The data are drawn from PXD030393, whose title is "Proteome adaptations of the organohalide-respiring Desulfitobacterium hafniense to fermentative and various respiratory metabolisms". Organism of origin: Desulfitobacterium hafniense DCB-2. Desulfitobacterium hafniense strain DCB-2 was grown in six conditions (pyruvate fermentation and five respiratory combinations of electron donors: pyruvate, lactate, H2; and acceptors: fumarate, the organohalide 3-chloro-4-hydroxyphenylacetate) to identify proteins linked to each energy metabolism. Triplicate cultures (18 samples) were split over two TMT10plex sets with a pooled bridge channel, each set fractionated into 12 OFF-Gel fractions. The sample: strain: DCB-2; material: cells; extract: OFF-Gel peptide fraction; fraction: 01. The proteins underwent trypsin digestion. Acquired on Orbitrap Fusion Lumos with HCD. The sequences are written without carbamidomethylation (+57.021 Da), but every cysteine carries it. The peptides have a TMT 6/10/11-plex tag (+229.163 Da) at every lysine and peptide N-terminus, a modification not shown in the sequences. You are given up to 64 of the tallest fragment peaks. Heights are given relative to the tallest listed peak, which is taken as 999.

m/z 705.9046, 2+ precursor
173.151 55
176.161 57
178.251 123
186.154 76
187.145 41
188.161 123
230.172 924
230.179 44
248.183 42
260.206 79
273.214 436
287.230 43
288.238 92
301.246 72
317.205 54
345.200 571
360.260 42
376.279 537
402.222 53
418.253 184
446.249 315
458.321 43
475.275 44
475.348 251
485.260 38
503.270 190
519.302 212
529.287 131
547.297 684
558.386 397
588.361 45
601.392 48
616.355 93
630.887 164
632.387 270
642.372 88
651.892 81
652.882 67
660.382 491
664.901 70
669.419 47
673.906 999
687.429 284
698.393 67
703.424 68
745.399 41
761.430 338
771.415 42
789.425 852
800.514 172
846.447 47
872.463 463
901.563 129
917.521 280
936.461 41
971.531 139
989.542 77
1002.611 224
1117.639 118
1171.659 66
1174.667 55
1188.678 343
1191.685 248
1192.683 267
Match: DTTLEM(+15.99)VK
Match confidence: firm, 99%
Alternatives: none close
PTMs: oxidation on M6; Monoisotopic mass: 1409.7842 Da; Share of listed intensity explained: 69%; Cleavages seen: 7 of 7; Protein: CheC domain protein (Dhaf_2263, B8FST3); Residues: 65-72; Observed mass: 1409.795 Da
Matched peaks:
  376.28 y1+
  475.35 y2+
  345.20 b1+
  446.25 b2+
  547.30 b3+
  660.38 b4+
  789.43 b5+
  936.46 b6+
  458.32 y2-NH3+
  558.39 y3-CH4SO+
  687.43 y4-CH4SO+
  800.51 y5-CH4SO+
  901.56 y6-CH4SO+
  1002.61 y7-CH4SO+
  529.29 b3-H2O+
  642.37 b4-H2O+
  771.42 b5-H2O+
  872.46 b6-CH4SO+
  971.53 b7-CH4SO+
  317.21 a1+
  418.25 a2+
  519.30 a3+
  632.39 a4+
  761.43 a5+
  673.91 prec-CH4SO++
  230.17 tag ion